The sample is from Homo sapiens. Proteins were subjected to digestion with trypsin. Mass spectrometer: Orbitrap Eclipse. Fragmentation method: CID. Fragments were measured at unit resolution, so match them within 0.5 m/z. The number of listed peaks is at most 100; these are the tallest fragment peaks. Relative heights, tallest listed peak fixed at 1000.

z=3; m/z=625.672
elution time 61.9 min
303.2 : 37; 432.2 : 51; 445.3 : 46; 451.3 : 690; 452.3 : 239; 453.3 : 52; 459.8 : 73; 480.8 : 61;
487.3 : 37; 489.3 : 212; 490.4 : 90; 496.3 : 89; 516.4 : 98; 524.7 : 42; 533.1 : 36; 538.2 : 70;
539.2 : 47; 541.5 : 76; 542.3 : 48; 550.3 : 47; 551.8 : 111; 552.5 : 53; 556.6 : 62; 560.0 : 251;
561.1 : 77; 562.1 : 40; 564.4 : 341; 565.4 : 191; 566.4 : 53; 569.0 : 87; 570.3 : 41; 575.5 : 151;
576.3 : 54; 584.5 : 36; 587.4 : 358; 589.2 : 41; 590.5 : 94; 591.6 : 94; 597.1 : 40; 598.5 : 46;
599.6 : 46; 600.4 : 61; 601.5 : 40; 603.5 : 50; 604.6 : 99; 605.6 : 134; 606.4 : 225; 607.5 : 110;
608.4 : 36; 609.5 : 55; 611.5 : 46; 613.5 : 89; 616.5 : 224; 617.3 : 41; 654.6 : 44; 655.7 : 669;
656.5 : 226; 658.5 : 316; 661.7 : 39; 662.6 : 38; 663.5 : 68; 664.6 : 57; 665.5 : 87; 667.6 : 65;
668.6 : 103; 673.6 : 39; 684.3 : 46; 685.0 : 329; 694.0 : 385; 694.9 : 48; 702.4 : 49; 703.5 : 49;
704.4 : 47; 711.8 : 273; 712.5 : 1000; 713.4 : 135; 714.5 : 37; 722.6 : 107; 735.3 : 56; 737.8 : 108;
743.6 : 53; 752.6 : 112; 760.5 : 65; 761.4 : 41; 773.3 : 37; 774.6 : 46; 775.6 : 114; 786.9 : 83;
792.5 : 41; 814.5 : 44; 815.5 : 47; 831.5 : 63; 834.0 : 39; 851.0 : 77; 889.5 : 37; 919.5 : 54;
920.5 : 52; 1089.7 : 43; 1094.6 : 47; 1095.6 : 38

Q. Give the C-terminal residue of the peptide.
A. Arginine, written R.

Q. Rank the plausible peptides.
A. (tmtpro)-GTAAAAAAAAAAAAAGEGAR
Probability: 0.99

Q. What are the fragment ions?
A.
303.2 → y3
432.2 → y4
489.3 → y5
490.4 → y5 13C
516.4 → b10 2+ or b3-H2O
551.8 → b11 2+
587.4 → b12 2+
658.5 → b14 2+
685.0 → b15-H2O 2+
694.0 → b15 2+
702.4 → y8
722.6 → b16 2+
786.9 → b17 2+
889.5 → b8

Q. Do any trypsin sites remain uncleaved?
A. Zero.

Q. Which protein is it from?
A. Magnesium transporter NIPA1 (NIPA1, Q7RTP0), residues 2 to 21.

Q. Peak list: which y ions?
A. y3, y4, y5 and y8.